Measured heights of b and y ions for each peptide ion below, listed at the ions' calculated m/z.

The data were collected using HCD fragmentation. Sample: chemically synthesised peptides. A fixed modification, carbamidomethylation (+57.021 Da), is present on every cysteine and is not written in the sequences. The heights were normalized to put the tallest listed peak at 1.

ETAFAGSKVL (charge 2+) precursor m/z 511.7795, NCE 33
132.102; 0.42 "y1"
231.098; 0.28 "b2"
231.170; 0.16 "y2"
302.135; 0.25 "b3"
359.265; 0.23 "y3"
361.216; 0.05 "y7^2+"
446.297; 0.09 "y4"
449.203; 0.05 "b4"
503.319; 0.67 "y5"
520.240; 0.03 "b5"
574.356; 1.00 "y6"
721.424; 0.44 "y7"
792.461; 0.28 "y8"
891.457; 0.09 "b9"
893.509; 0.03 "y9"

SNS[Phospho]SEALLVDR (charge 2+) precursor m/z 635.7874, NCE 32
175.119; 0.46 "y1"
202.082; 0.19 "b2"
290.146; 0.35 "y2"
369.081; 0.05 "b3"
389.214; 0.53 "y3"
502.298; 0.85 "y4"
615.382; 0.70 "y5"
686.420; 1.00 "y6"
815.462; 0.60 "y7"
902.494; 0.75 "y8"

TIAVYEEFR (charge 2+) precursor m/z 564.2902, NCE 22
215.139; 0.55 "b2"
286.176; 0.31 "b3"
322.187; 0.03 "y2"
372.172; 0.02 "y5^2+"
385.245; 0.13 "b4"
451.230; 0.03 "y3"
457.224; 0.05 "y7^2+"
513.766; 0.02 "y8^2+"
548.308; 0.02 "b5"
580.273; 0.09 "y4"
743.336; 0.42 "y5"
842.404; 0.21 "y6"
913.441; 1.00 "y7"

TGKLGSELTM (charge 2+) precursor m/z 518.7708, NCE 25
150.058; 0.74 "y1"
159.076; 0.05 "b2"
251.106; 1.00 "y2"
287.171; 0.09 "b3"
337.179; 0.03 "b7^2+"
364.190; 0.04 "y3"
393.721; 0.18 "b8^2+"
400.255; 0.10 "b4"
444.245; 0.48 "b9^2+"
457.277; 0.06 "b5"
493.233; 0.01 "y4"
544.309; 0.04 "b6"
580.265; 0.01 "y5"
637.286; 0.02 "y6"
673.352; 0.19 "b7"
750.370; 0.03 "y7"
786.436; 0.56 "b8"
878.465; 0.04 "y8"
887.483; 0.32 "b9"
935.487; 0.03 "y9"

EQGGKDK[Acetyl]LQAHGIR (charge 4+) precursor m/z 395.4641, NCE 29
175.119; 0.16 "y1"
241.645; 0.36 "y4^2+"
258.108; 0.02 "b2"
277.164; 0.15 "y5^2+"
341.193; 0.04 "y6^2+"
345.224; 0.63 "y3"
397.735; 0.20 "y7^2+"
403.235; 0.20 "y10^3+"
422.242; 0.29 "y11^3+"
441.249; 1.00 "y12^3+"
482.283; 0.57 "y4"
482.788; 0.18 "y8^2+"
540.301; 0.33 "y9^2+"
553.320; 0.57 "y5"
604.349; 0.02 "y10^2+"
681.379; 0.27 "y6"
794.463; 0.09 "y7"

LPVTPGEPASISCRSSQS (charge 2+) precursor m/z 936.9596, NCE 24
211.144; 0.18 "b2"
310.213; 0.16 "b3"
411.260; 0.74 "b4"
508.313; 0.02 "b5"
564.274; 0.02 "y5"
565.334; 0.02 "b6"
590.275; 0.04 "y11^2+"
694.377; 0.35 "b7"
724.304; 0.02 "y6"
731.833; 1.00 "y14^2+"
733.377; 0.02 "b14^2+"
776.893; 0.02 "b15^2+"
782.357; 0.55 "y15^2+"
811.336; 0.12 "y7"
820.409; 0.02 "b16^2+"
831.891; 0.05 "y16^2+"
862.467; 0.04 "b9"
880.418; 0.37 "y17^2+"
884.438; 0.19 "b17^2+"
924.420; 0.04 "y8"
949.499; 0.02 "b10"
1011.452; 0.06 "y9"
1062.583; 0.04 "b11"
1082.490; 0.02 "y10"
1179.542; 0.45 "y11"
1308.585; 0.03 "y12"
1365.606; 0.05 "y13"
1462.659; 0.61 "y14"
1563.707; 0.11 "y15"
1662.775; 0.05 "y16"

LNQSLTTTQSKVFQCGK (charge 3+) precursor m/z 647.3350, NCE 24
147.113; 0.02 "y1"
204.134; 0.02 "y2"
228.134; 0.40 "b2"
356.193; 0.16 "b3"
364.165; 0.04 "y3"
443.225; 0.07 "b4"
477.247; 0.03 "y8^2+"
492.223; 0.03 "y4"
541.277; 0.03 "y9^2+"
556.309; 0.03 "b5"
591.800; 0.11 "y10^2+"
639.292; 0.07 "y5"
642.324; 0.36 "y11^2+"
657.357; 0.01 "b6"
692.848; 0.73 "y12^2+"
738.360; 0.05 "y6"
749.390; 0.51 "y13^2+"
792.906; 1.00 "y14^2+"
856.935; 0.93 "y15^2+"
866.455; 0.02 "y7"
897.446; 0.04 "b16^2+"
913.957; 0.26 "y16^2+"
953.487; 0.03 "y8"
1081.546; 0.02 "y9"
1182.594; 0.02 "y10"

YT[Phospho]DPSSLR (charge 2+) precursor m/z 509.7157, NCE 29
175.119; 0.04 "y1"
280.164; 0.15 "y5^2+"
288.203; 0.01 "y2"
345.085; 0.02 "b2"
375.235; 0.02 "y3"
462.267; 0.07 "y4"
559.320; 1.00 "y5"
674.347; 0.18 "y6"

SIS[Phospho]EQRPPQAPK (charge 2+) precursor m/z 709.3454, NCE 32
147.113; 0.12 "y1"
201.123; 0.08 "b2"
244.166; 1.00 "y2"
315.203; 0.23 "y3"
461.267; 0.11 "y8^2+"
525.788; 0.12 "y9^2+"
540.314; 0.04 "y5"
609.287; 0.05 "y10^2+"
637.367; 0.47 "y6"
781.324; 0.08 "b6"
793.468; 0.09 "y7"
921.526; 0.12 "y8"
1050.569; 0.07 "y9"
1174.525; 0.08 "b10"

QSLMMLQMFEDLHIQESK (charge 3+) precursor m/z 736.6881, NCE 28
147.113; 0.09 "y1"
216.098; 0.29 "b2"
234.145; 0.42 "y2"
329.182; 0.27 "b3"
363.187; 0.16 "y3"
371.198; 0.11 "y6^2+"
427.740; 0.13 "y7^2+"
460.222; 0.07 "b4"
485.254; 0.11 "y8^2+"
491.246; 0.24 "y4"
549.775; 0.09 "y9^2+"
591.263; 0.02 "b5"
604.330; 0.24 "y5"
623.309; 0.33 "y10^2+"
688.829; 0.49 "y11^2+"
704.347; 0.07 "b6"
741.389; 0.31 "y6"
752.859; 0.62 "y12^2+"
809.401; 1.00 "y13^2+"
854.473; 0.16 "y7"
874.921; 0.98 "y14^2+"
940.441; 0.53 "y15^2+"
969.500; 0.27 "y8"
996.983; 0.29 "y16^2+"
1031.476; 0.04 "b17^2+"
1040.499; 0.13 "y17^2+"
1098.543; 0.29 "y9"
1245.611; 0.38 "y10"
1376.651; 0.20 "y11"
1504.710; 0.07 "y12"

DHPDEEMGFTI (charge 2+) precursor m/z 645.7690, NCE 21
132.102; 0.23 "y1"
233.150; 1.00 "y2"
253.093; 0.08 "b2"
380.218; 0.06 "y3"
437.239; 0.03 "y4"
456.164; 0.07 "b8^2+"
529.698; 0.22 "b9^2+"
580.222; 0.69 "b10^2+"
723.258; 0.10 "b6"
854.299; 0.15 "b7"
911.320; 0.36 "b8"
1058.388; 0.88 "b9"
1159.436; 0.17 "b10"

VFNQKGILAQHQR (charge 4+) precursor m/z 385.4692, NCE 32
175.119; 0.48 "y1"
220.622; 0.26 "y3^2+"
247.144; 0.06 "b2"
284.651; 0.04 "y4^2+"
303.178; 0.45 "y2"
320.170; 0.22 "y5^2+"
350.877; 0.02 "y9^3+"
376.712; 0.31 "y6^2+"
431.578; 0.07 "y11^3+"
433.254; 0.09 "y7^2+"
440.236; 0.93 "y3"
461.764; 0.26 "y8^2+"
480.600; 0.08 "y12^3+"
489.246; 0.02 "b4"
525.812; 0.45 "y9^2+"
568.295; 0.62 "y4"
589.841; 0.04 "y10^2+"
639.332; 1.00 "y5"
646.863; 0.09 "y11^2+"
674.362; 0.02 "b6"
752.416; 0.57 "y6"
865.500; 0.12 "y7"
922.522; 0.34 "y8"
1050.617; 0.03 "y9"

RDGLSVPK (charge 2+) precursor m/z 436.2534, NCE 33
147.113; 0.29 "y1"
244.166; 1.00 "y2"
265.140; 0.02 "b5^2+"
272.135; 0.03 "b2"
329.157; 0.02 "b3"
442.241; 0.06 "b4"
529.273; 0.59 "b5"
628.341; 0.77 "b6"